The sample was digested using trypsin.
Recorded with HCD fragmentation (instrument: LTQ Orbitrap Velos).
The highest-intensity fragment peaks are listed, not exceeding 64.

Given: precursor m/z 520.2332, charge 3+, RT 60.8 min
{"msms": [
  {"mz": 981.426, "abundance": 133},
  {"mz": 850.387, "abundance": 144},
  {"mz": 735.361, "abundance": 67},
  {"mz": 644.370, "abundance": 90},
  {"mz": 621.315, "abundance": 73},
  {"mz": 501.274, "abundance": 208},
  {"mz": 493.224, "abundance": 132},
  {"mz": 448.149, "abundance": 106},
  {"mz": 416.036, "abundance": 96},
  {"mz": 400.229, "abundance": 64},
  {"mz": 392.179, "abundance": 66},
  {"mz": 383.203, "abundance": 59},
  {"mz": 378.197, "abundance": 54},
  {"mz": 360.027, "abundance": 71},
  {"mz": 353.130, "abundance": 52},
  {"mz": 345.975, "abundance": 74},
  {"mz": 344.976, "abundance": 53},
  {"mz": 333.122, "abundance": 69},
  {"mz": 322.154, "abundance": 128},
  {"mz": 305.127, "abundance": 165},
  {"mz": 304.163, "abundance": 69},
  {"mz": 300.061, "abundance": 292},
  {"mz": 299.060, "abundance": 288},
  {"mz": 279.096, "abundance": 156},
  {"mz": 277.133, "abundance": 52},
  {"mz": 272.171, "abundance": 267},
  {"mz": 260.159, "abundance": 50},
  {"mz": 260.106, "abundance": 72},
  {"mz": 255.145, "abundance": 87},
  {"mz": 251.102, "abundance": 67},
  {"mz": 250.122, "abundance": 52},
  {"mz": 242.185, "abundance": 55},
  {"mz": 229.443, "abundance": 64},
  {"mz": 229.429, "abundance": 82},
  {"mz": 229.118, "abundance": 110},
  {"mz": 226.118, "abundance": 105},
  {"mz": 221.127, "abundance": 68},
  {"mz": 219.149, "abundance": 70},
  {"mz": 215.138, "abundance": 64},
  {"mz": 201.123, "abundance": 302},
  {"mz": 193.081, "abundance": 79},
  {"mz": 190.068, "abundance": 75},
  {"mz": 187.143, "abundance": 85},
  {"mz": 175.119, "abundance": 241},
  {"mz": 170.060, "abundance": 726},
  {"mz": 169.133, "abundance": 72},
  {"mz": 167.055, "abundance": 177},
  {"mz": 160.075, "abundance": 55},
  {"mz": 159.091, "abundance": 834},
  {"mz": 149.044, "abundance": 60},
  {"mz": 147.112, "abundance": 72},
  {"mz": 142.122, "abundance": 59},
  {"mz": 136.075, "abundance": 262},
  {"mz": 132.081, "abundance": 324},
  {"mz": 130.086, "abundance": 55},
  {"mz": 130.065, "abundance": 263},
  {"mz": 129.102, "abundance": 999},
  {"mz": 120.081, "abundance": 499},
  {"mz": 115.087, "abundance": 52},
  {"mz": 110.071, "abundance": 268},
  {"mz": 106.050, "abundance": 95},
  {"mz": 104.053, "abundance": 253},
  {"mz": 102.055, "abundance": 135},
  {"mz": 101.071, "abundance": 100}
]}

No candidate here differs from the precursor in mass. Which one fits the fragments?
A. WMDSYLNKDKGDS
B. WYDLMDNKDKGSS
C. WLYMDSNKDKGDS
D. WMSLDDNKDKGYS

The answer is B, WYDLMDNKDKGSS. Matching b and y ions: 1 for A, 8 for B, 2 for C and 1 for D.

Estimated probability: 99%
Assigned peaks: 159.091 (immonium W); 136.075 (immonium Y); 104.053 (immonium M); 850.387 (y8); 981.426 (y9); 493.224 (y5); 322.154 (a2); 106.050 (y1); 193.081 (y2); 621.315 (y6); 735.361 (y7); 392.179 (int. YDL); 378.197 (y4)